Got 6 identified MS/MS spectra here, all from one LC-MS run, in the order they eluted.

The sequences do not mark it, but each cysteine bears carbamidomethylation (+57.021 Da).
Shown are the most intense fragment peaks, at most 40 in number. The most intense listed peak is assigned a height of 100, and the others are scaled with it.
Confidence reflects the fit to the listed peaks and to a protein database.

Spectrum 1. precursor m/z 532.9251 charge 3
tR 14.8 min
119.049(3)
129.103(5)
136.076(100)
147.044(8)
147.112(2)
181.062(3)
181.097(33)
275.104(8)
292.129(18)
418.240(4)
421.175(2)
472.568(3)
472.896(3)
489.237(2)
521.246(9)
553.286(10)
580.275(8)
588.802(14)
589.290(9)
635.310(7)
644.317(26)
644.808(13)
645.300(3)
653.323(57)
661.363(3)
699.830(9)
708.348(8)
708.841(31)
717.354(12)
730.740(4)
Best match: YQEASK(+114.04)DKDRDK (confidence 95%)
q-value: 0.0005
Residues whose order the peaks leave open: S5-D7, K8-D9, R10-D11
Annotated peaks:
129.103 y(1)-H2O
136.076 Y immonium
147.112 y(1)
275.104 b(2)-NH3
292.129 b(2)
418.240 y(3)
421.175 b(3)
553.286 y(8)++
588.802 y(9)++
644.317 y(10)-H2O++
644.808 y(10)-NH3++
653.323 y(10)++
661.363 y(5)
708.348 y(11)-H2O++
708.841 y(11)-NH3++
717.354 y(11)++

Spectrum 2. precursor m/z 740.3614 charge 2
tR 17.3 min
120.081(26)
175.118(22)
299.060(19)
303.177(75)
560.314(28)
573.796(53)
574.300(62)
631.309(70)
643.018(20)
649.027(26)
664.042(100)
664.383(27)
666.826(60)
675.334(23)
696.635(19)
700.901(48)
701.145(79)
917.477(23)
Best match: FADTQK(+114.04)DKEQR (confidence 99%)
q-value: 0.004
Residues whose order the peaks leave open: T4-Q5, K8-E9
Annotated peaks:
120.081 F immonium
175.118 y(1)
303.177 y(2)
560.314 y(4)
573.796 y(8)++
574.300 y(8)++ iso1
631.309 y(9)++
666.826 y(10)++
675.334 y(5)
917.477 y(6)

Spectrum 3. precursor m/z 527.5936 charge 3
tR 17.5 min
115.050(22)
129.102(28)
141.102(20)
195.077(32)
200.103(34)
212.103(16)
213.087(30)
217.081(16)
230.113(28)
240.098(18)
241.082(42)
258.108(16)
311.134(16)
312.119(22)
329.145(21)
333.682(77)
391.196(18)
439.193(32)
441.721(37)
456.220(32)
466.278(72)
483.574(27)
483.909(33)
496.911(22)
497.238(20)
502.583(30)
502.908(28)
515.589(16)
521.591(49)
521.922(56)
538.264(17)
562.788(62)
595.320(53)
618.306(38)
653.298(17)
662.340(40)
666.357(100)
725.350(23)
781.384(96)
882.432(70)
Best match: QEAQK(+114.04)TDAEYRK (confidence 99%)
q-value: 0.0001
Residues whose order the peaks leave open: Q1-E2, Y10-K12
Annotated peaks:
129.102 y(1)-H2O
200.103 AQ internal
217.081 TD internal
230.113 a(2)
240.098 b(2)-H2O
241.082 b(2)-NH3
258.108 b(2)
311.134 b(3)-H2O
312.119 b(3)-NH3
329.145 b(3)
333.682 y(5)++
391.196 y(6)++
439.193 b(4)-H2O
441.721 y(7)++
466.278 y(3)
521.591 parent-H2O+++
521.922 parent-NH3+++
562.788 y(8)++
595.320 y(4)
618.306 y(9)-NH3++
662.340 y(10)++
666.357 y(5)
781.384 y(6)
882.432 y(7)

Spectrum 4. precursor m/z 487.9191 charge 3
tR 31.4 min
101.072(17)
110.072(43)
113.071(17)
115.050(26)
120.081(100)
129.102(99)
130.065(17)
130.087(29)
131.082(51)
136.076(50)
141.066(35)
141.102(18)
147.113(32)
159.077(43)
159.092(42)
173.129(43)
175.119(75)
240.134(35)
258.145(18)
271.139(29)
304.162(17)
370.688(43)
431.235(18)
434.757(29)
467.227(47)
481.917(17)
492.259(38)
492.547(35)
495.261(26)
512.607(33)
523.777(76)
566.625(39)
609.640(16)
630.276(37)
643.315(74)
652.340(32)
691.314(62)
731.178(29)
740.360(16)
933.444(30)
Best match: GTGSLLK(+114.04)SHYER (confidence 99%)
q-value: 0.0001
Residues whose order the peaks leave open: G1-T2, G3-L5, S8-H9
Annotated peaks:
110.072 H immonium
131.082 a(2)
136.076 Y immonium
141.066 b(2)-H2O
159.077 b(2)
175.119 y(1)
240.134 GSL-H2O internal
258.145 GSL internal
304.162 y(2)
467.227 y(3)
481.917 parent-H2O+++
523.777 y(7)++
652.340 y(10)++
691.314 y(5)
933.444 y(6)

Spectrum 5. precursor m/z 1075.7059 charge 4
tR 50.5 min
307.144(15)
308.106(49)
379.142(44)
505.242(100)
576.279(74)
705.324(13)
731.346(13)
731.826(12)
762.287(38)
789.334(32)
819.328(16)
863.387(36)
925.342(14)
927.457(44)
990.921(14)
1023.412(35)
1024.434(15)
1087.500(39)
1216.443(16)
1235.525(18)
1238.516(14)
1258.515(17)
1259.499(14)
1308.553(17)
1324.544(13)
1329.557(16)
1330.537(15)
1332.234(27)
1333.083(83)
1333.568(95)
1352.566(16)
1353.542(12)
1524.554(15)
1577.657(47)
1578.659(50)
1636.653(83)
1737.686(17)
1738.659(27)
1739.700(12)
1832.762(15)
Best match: CFAGYTGPHCDQELPVCQSLK(+114.04)CPQNSQCSAEAPTCK (confidence 90%)
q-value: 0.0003
Residues whose order the peaks leave open: C1-F2, G4-E13, P15-V16, C17-K21, P23-Q24, S26-Q27, S29-A30, P33-T34, C35-K36
Annotated peaks:
307.144 y(2)
308.106 b(2)
379.142 b(3)
505.242 y(4)
576.279 y(5)
705.324 y(6)
762.287 b(13)++
789.334 y(14)++
863.387 y(8)
1023.412 y(9)
1238.516 y(11)
1352.566 y(12)
1353.542 b(22)-NH3++
1577.657 y(14)
1578.659 y(14) iso1
1636.653 b(14)
1737.686 y(15)
1832.762 b(16)

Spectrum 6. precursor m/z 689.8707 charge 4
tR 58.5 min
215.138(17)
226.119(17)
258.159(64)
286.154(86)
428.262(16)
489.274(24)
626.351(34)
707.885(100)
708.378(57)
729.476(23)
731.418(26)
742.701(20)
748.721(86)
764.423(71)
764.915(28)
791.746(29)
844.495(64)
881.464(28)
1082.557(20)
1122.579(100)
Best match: VWVKPGAEQSFLYGNHVLK(+114.04)SGLGR (confidence 90%)
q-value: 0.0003
Residues whose order the peaks leave open: V1-W2, V3-K4, P5-Q9, G14-V17, S20-R24
Annotated peaks:
226.119 PGA internal
258.159 a(2)
286.154 b(2)
489.274 y(5)
626.351 y(11)++
707.885 y(12)++
731.418 y(6)
748.721 y(20)+++
764.423 y(13)++
844.495 y(7)
881.464 y(15)++
1082.557 b(10)
1122.579 y(20)++

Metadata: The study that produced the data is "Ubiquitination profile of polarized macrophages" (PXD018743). Organism of origin: Mus musculus. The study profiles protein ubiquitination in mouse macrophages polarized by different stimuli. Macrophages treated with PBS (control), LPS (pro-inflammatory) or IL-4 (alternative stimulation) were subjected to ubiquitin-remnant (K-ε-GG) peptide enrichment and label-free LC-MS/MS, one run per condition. Urea lysis, DTT reduction, iodoacetamide alkylation, trypsin digestion, C18 desalting, K-ε-GG antibody enrichment (PTMScan); nanoLC on 30 cm C18 column, Q Exactive Plus data-dependent top 10, positive mode. Conditions of this sample: material: macrophages; treatment: vehicle (PBS); extract: K-ε-GG ubiquitin remnant peptide enrichment. Digestion protease: trypsin. Which fragmentation method? HCD.